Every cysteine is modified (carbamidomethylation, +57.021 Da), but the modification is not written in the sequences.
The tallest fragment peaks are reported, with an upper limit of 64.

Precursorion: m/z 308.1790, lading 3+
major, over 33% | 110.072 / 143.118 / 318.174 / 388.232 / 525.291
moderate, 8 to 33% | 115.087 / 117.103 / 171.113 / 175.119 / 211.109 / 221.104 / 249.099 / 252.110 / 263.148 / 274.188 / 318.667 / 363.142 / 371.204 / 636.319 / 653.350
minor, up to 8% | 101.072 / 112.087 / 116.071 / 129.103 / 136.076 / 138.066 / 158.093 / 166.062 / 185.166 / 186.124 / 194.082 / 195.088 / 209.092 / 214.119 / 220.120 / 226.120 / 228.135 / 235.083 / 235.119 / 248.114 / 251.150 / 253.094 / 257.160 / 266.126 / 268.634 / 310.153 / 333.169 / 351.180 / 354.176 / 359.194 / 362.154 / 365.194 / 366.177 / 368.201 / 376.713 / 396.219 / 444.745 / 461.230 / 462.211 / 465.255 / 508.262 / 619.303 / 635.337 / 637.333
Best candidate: GLVQHNVR (firm, 99%)
Formula: C39H67N15O11 | Mass error: +0.8 ppm | Backbone bonds with an ion: 6 of 7 | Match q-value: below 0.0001 | Protein: Bifunctional purine biosynthesis protein (ad-5, Q7SDI1) | Protein's organism: Neurospora crassa | Neutral mass: 921.515 Da
Fragment ions:
  143.118 a2
  525.291 y4
  110.072 imm H
  388.232 y3
  318.667 y5-NH3(2+)
  175.119 y1
  263.148 y4(2+)
  274.188 y2
  653.350 y5
  636.319 y5-NH3
  371.204 y3-NH3
  171.113 b2
  252.110 internal HN
  508.262 y4-NH3
  228.135 internal VQ
  112.087 imm R-NH3
  101.072 imm Q
  186.124 internal NV-CO
  214.119 internal NV
  376.713 y6(2+)
  158.093 y1-NH3
  351.180 internal HNV
  368.201 y6-NH3(2+)
  365.194 internal VQH
  257.160 y2-NH3
  266.126 internal QH

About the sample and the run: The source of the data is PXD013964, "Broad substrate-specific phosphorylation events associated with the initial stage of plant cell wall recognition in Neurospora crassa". The sample is from Neurospora crassa. Recorded for this sample: strain: FGSC 2489; genotype: wild type; medium: Vogel's salts, pre-grown on 2% sucrose; treatment: cellobiose; dose: 0.5%; time: 2 minute. Cleaved with trypsin. The mass spectrometer used for acquisition was Q Exactive.